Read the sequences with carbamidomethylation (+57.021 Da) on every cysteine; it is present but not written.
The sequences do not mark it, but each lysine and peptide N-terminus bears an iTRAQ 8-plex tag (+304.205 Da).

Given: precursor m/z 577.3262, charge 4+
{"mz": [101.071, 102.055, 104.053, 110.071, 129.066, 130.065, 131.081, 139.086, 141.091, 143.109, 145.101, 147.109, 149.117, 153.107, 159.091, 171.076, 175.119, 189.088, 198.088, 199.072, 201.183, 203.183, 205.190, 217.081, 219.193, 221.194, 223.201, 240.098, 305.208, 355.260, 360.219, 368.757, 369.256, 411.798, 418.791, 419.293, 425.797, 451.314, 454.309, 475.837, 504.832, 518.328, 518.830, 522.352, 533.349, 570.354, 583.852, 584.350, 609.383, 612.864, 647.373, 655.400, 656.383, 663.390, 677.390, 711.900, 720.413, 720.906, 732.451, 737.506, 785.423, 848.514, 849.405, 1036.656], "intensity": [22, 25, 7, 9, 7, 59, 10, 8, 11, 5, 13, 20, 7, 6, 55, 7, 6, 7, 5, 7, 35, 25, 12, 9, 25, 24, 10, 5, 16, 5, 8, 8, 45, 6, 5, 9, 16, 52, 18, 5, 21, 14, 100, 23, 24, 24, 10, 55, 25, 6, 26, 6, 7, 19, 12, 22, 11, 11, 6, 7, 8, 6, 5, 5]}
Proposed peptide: KLGEMWSEQSAK (99%)
Formula: C81[13C]21H168N25[15N]3O29S | Monoisotopic mass: 2305.2868 Da | Precursor error: -4.8 ppm | Explained intensity: 51% | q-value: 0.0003 | Measured neutral mass: 2305.276 Da | Residues the ladder does not order: none
Annotation: [(101.071, "immonium Q"), (102.055, "immonium E"), (104.053, "immonium M"), (159.091, "immonium W"), (199.072, "internal-SE-H2O"), (217.081, "internal-SE"), (305.208, "tag ion"), (360.219, "y4-H2O^2+"), (369.256, "b1^2+"), (425.797, "b2^2+"), (451.314, "y1"), (454.309, "b3^2+"), (518.830, "b4^2+"), (522.352, "y2"), (584.350, "b5^2+"), (609.383, "y3"), (677.390, "b6^2+"), (711.900, "b7-H2O^2+"), (720.413, "y4-NH3"), (720.906, "b7^2+"), (737.506, "b1"), (785.423, "b8^2+"), (1036.656, "b4")]

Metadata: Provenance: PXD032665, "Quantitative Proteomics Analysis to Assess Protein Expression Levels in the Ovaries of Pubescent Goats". The biological material was derived from Capra hircus. Sample conditions: strain: Anhui white goat; material: ovary; itraq mix: prepubertal and pubertal ovaries. Cleavage enzyme: trypsin. The spectra were recorded on Q Exactive HF.